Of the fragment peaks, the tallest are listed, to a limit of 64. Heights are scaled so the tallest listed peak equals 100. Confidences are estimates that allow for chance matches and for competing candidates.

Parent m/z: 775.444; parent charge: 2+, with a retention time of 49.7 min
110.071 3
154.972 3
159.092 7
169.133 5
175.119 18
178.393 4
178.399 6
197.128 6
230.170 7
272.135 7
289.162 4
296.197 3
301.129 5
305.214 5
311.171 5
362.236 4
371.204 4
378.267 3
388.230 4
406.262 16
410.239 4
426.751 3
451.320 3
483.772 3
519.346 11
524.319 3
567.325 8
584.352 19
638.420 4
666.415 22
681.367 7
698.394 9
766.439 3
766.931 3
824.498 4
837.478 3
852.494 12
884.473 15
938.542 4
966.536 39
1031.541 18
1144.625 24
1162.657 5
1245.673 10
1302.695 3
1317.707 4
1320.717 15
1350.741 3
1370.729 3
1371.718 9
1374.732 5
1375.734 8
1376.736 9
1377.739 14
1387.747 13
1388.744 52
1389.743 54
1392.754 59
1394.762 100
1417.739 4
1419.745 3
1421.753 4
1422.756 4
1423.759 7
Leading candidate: [TMTpro]-TLFWNPVVNR
How sure: 99%
Elemental formula: C67[13C]7H113N17[15N]2O17; Matched intensity: 40%; Protein match: Cytochrome c oxidase subunit 13, mitochondrial (COX13, P32799); Measured neutral mass: 1548.873 Da; Order not shown by the fragments: P6-V7
Annotated peaks:
- imm. W, 159.092
- y1, 175.119
- y2-NH3, 272.135
- y2, 289.162
- internal PVV, 296.197
- whole tag, 305.214
- internal NPV, 311.171
- y3-NH3, 371.204
- a1, 378.267
- y3, 388.230
- b1, 406.262
- internal NPVV, 410.239
- b2, 519.346
- y5-NH3, 567.325
- y5, 584.352
- a3, 638.420
- b3, 666.415
- y6-NH3, 681.367
- y6, 698.394
- precursor-H2O^2, 766.439
- precursor-NH3^2, 766.931
- a4, 824.498
- b4, 852.494
- y7, 884.473
- a5, 938.542
- b5, 966.536
- y8, 1031.541
- y9, 1144.625
- b7, 1162.657

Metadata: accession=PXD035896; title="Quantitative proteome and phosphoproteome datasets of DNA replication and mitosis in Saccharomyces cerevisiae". The sample originates from Saccharomyces cerevisiae. Experimental condition: strain: W303; material: cells; genotype: wild type; medium: YEPD (yeast extract, peptone, glucose); method: TMT isobaric labelling. Digested with trypsin. MS2 fragmentation method: HCD.